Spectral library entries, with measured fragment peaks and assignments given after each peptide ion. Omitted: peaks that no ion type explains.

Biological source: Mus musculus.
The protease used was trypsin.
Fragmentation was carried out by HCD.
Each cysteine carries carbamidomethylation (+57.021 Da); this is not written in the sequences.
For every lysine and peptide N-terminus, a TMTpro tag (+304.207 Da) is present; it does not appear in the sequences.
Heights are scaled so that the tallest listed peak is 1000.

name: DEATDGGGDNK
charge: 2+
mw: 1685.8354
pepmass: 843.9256
mz: [305.214, 420.242, 451.320, 521.288, 548.337, 549.285, 565.363, 592.327, 620.321, 680.391, 703.363, 721.370, 737.412, 794.432, 818.385, 833.447, 834.920, 835.412, 836.395, 851.454, 893.416, 950.438, 966.482, 1007.459, 1050.496, 1067.529, 1122.486, 1138.566, 1236.531, 1249.598, 1250.585, 1267.611]
ab: [115, 340, 183, 61, 42, 210, 504, 45, 205, 67, 21, 131, 111, 91, 35, 24, 302, 148, 1000, 943, 57, 97, 153, 87, 22, 167, 539, 176, 143, 52, 24, 202]
ann: ["tag ion", "b(1)", "y(1)", "a(2)", "y(2)-NH3", "b(2)", "y(2)", "a(3)", "b(3)", "y(3)", "b(4)-H2O", "b(4)", "y(4)", "y(5)", "b(5)-H2O", "y(6)-H2O", "precursor-H2O²⁺", "precursor-NH3²⁺", "b(5)", "y(6)", "b(6)", "b(7)", "y(7)", "b(8)", "y(8)-NH3", "y(8)", "b(9)", "y(9)", "b(10)", "y(10)-H2O", "y(10)-NH3", "y(10)"]
Certainty: 99%

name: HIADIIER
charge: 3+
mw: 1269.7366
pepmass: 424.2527
mz: [157.133, 158.092, 175.119, 185.129, 201.123, 215.139, 221.640, 227.175, 229.118, 243.134, 278.182, 287.135, 300.155, 304.161, 305.214, 313.701, 342.202, 371.214, 400.219, 413.238, 414.278, 417.245, 442.273, 530.330, 555.357, 628.330, 645.356, 698.384, 699.369, 716.393, 741.421, 829.478]
ab: [29, 28, 237, 14, 29, 12, 258, 17, 24, 27, 60, 47, 72, 50, 336, 34, 10, 148, 36, 15, 244, 148, 1000, 287, 26, 20, 412, 13, 12, 623, 45, 111]
ann: ["internal IA-CO", "y(1)-NH3", "y(1)", "internal IA", "internal DI-CO", "internal IE-CO", "b(1)²⁺", "internal II", "internal DI", "internal IE", "b(2)²⁺", "y(2)-NH3", "internal IAD", "y(2)", "tag ion", "b(3)²⁺", "internal DII", "b(4)²⁺", "y(3)-NH3", "internal IADI", "a(1)", "y(3)", "b(1)", "y(4)", "b(2)", "y(5)-NH3", "y(5)", "y(6)-H2O", "y(6)-NH3", "y(6)", "b(4)", "y(7)"]
Certainty: 99%